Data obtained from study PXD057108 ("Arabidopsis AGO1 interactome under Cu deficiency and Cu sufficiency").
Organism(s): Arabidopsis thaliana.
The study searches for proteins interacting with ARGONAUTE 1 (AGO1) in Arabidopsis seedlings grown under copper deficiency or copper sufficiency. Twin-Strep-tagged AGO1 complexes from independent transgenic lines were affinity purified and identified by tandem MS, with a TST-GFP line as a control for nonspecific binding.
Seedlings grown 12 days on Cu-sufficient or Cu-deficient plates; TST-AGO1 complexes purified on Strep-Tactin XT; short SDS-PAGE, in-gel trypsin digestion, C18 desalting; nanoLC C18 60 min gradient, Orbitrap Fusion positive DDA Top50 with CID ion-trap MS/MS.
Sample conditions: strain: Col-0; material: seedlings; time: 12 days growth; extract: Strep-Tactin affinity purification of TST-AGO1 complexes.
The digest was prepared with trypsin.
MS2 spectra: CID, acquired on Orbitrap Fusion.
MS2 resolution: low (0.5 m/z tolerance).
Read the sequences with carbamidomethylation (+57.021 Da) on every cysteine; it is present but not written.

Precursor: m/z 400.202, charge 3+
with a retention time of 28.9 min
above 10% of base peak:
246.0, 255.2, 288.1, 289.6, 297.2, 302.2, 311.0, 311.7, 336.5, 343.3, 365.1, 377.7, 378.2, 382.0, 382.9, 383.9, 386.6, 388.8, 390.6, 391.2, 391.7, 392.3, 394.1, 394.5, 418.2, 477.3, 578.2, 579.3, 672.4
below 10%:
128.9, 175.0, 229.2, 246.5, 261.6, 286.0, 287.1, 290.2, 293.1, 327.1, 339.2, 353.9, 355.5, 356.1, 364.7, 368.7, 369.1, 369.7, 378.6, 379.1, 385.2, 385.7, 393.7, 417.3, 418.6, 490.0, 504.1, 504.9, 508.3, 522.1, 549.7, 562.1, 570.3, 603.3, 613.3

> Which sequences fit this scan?
- TPHVSVCGDVK (99%)

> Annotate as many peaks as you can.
[(246.0, "y2"), (261.6, "b5++"), (289.6, "y5++"), (311.0, "b6++"), (339.2, "y6++"), (382.9, "y7++"), (391.2, "b7++"), (418.2, "y4"), (477.3, "b9++"), (522.1, "b5"), (578.2, "y5"), (603.3, "b6-H2O")]

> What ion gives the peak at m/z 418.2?
The ion at m/z 418.2 is y4, corresponding to the last 4 residues (GDVK), charge 1+.

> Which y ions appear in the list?
y2, y4, y5, y6 and y7.